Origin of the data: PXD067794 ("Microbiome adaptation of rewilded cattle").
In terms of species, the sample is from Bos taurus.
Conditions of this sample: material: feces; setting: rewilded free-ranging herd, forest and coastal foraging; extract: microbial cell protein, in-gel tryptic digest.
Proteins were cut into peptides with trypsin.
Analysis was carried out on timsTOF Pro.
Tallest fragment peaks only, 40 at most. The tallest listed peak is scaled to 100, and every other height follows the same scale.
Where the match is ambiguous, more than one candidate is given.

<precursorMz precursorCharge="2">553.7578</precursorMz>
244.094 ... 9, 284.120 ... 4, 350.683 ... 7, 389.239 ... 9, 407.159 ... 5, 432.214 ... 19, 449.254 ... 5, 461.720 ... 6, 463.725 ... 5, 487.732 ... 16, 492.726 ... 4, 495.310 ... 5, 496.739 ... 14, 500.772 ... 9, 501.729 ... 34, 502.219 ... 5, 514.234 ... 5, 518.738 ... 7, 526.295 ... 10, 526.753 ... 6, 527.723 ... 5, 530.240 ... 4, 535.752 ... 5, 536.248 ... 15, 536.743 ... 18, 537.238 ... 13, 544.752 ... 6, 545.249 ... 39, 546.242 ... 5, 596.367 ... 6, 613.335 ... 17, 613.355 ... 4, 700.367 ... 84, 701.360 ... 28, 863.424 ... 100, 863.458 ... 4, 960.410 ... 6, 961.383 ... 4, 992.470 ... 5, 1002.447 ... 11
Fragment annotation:
mz,ion
244.094,b(2)
350.683,y(6)^2
389.239,y(3)
407.159,b(3)
432.214,y(7)^2
487.732,y(8)-H2O^2
496.739,y(8)^2
526.295,y(4)
544.752,precursor-H2O^2
545.249,precursor-NH3^2
613.335,y(5)
700.367,y(6)
863.424,y(7)
960.410,b(8)
992.470,y(8)
Hits:
- NEYSSHLEK (confidence 99%)
Modified residues: none
Elemental formula: C47H71N13O18
Precursor mass error: -2.7 ppm
Matched intensity: 62%
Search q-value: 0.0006
Protein: Fibrinogen beta chain (FGB, P02676)
Specificity: one end was not made by the enzyme
Order taken from the database: L7-E8